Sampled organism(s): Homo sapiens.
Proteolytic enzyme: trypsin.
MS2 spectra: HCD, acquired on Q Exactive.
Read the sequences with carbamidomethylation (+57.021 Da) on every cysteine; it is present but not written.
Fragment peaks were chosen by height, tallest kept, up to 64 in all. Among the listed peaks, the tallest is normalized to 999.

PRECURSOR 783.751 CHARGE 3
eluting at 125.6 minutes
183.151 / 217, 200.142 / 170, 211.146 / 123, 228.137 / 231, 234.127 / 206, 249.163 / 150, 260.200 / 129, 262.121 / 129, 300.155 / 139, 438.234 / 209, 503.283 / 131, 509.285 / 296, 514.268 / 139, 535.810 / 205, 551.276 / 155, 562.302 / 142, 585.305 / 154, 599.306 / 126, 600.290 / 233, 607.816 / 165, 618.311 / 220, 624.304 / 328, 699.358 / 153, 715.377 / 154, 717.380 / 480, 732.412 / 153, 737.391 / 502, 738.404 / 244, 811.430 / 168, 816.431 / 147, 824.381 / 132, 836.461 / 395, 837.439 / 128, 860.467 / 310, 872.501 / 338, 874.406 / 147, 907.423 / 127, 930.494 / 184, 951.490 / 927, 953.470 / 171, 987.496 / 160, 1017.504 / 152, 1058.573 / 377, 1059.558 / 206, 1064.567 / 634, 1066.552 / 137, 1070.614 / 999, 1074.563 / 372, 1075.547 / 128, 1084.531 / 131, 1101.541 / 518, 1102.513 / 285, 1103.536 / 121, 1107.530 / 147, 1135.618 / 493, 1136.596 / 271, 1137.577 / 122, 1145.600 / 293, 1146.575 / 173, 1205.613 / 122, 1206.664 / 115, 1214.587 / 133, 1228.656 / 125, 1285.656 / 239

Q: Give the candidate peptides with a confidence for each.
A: MKELEENLNIAIDVIDAYQK [99%]

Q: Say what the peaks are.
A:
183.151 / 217 n/a, 200.142 / 170 n/a, 211.146 / 123 n/a, 228.137 / 231 n/a, 234.127 / 206 n/a, 249.163 / 150 n/a, 260.200 / 129 n/a, 262.121 / 129 n/a, 300.155 / 139 n/a, 438.234 / 209 y3, 503.283 / 131 n/a, 509.285 / 296 y4, 514.268 / 139 n/a, 535.810 / 205 n/a, 551.276 / 155 b9++, 562.302 / 142 n/a, 585.305 / 154 n/a, 599.306 / 126 b10-NH3++, 600.290 / 233 n/a, 607.816 / 165 b10++, 618.311 / 220 n/a, 624.304 / 328 y5, 699.358 / 153 n/a, 715.377 / 154 n/a, 717.380 / 480 n/a, 732.412 / 153 n/a, 737.391 / 502 y6, 738.404 / 244 y13++, 811.430 / 168 n/a, 816.431 / 147 n/a, 824.381 / 132 n/a, 836.461 / 395 y7, 837.439 / 128 n/a, 860.467 / 310 n/a, 872.501 / 338 n/a, 874.406 / 147 b7, 907.423 / 127 n/a, 930.494 / 184 n/a, 951.490 / 927 y8, 953.470 / 171 n/a, 987.496 / 160 b8, 1017.504 / 152 n/a, 1058.573 / 377 n/a, 1059.558 / 206 n/a, 1064.567 / 634 y9, 1066.552 / 137 n/a, 1070.614 / 999 n/a, 1074.563 / 372 n/a, 1075.547 / 128 n/a, 1084.531 / 131 n/a, 1101.541 / 518 b9, 1102.513 / 285 n/a, 1103.536 / 121 n/a, 1107.530 / 147 n/a, 1135.618 / 493 y10, 1136.596 / 271 n/a, 1137.577 / 122 n/a, 1145.600 / 293 n/a, 1146.575 / 173 n/a, 1205.613 / 122 n/a, 1206.664 / 115 n/a, 1214.587 / 133 n/a, 1228.656 / 125 n/a, 1285.656 / 239 b11

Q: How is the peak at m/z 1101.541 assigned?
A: It is b9 at m/z 1101.541: the first 9 residues (MKELEENLN), charge 1+.

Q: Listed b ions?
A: b7, b8, b9, b10 and b11.